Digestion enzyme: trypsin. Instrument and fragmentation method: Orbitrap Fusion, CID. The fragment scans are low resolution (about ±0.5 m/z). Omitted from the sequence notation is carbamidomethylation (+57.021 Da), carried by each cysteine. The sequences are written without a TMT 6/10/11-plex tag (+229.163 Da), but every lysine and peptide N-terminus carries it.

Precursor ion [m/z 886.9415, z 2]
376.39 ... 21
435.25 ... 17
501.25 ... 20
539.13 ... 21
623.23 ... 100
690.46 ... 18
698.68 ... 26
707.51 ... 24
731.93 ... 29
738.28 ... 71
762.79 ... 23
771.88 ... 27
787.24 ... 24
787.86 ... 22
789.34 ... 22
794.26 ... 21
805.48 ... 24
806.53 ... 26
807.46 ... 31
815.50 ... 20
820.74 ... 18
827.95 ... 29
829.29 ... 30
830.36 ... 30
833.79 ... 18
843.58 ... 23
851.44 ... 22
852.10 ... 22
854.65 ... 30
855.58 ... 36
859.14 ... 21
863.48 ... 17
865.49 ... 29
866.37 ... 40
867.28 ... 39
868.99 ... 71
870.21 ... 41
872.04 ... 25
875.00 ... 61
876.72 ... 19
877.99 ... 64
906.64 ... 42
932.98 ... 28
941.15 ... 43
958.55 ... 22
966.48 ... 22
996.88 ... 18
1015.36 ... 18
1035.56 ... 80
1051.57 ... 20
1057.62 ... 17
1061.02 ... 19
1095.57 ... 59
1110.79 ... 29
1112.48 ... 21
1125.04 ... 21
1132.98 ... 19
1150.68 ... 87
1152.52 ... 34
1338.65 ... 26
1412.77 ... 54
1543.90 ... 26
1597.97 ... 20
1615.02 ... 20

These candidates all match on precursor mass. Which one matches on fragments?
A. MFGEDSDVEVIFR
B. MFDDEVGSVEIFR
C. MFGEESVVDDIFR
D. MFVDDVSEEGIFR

The answer is B. Per candidate, the matched b and y ions number 5 for A, 12 for B, 4 for C and 5 for D.

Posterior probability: 99%
Ion assignments: 623.23 -> b3, 1150.68 -> y10, 1035.56 -> y9, 738.28 -> b4, 877.99 -> prec-H2O++, 1412.77 -> y12, 906.64 -> y8, 807.46 -> y7, 1338.65 -> b10, 966.48 -> b6, 435.25 -> y3